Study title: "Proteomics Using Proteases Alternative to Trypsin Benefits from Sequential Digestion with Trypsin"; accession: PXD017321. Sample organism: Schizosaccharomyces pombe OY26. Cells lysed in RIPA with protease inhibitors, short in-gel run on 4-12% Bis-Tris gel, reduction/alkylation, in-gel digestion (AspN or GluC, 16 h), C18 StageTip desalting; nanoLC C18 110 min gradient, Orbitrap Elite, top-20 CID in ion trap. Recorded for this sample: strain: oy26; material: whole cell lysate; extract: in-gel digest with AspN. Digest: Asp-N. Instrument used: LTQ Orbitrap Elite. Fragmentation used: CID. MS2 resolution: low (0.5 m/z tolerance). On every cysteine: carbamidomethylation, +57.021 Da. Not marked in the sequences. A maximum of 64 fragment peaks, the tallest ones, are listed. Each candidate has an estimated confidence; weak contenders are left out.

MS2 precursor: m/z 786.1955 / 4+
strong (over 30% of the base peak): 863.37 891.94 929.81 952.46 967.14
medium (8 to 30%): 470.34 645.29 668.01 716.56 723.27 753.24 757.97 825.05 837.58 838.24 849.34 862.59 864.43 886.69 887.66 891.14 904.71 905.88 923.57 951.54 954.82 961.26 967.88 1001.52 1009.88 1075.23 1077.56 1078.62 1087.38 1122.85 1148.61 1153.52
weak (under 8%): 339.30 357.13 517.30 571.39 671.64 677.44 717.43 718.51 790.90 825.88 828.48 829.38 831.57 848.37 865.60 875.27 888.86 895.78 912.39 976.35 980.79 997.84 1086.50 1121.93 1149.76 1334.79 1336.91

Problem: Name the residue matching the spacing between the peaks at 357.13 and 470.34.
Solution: The peaks are 113.21 apart, matching leucine or isoleucine (L/I) with residue mass 113.08.

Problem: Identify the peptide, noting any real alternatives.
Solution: DKLLSLTKAGNVEVEPIWATIFAKALEGK (prob. 0.99)

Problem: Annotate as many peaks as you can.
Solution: 339.30 (b3-H2O), 357.13 (b3), 470.34 (b4), 517.30 (y5), 571.39 (b11++), 645.29 (y6), 668.01 (y12++ or y18+++), 716.56 (y7), 717.43 (y7 M+1), 825.05 (y23+++), 828.48 (y15-H2O++), 837.58 (y15++), 862.59 (y24+++), 863.37 (y8), 864.43 (y8 M+1), 891.94 (y25+++), 904.71 (b17++), 951.54 (y17++), 952.46 (b9-H2O), 967.14 (y27+++), 976.35 (y9), 997.84 (b18++), 1001.52 (y18++), 1009.88 (y28+++), 1077.56 (y10), 1078.62 (y10 M+1), 1086.50 (y20++), 1121.93 (y21++), 1148.61 (y11), 1149.76 (y11 M+1), 1334.79 (y12), 1336.91 (y25++)

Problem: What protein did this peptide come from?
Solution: Large ribosomal subunit protein P1C (rpp103, Q9UU78), residues 25 to 53.

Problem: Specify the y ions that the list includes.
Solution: y5, y6, y7, y8, y9, y10, y11, y12, y15, y17, y18, y20, y21, y23, y24, y25, y27 and y28.

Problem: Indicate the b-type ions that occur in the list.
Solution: b3, b4, b11, b17 and b18.

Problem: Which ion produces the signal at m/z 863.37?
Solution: m/z 863.37 is y8: the last 8 residues (FAKALEGK), charge 1+.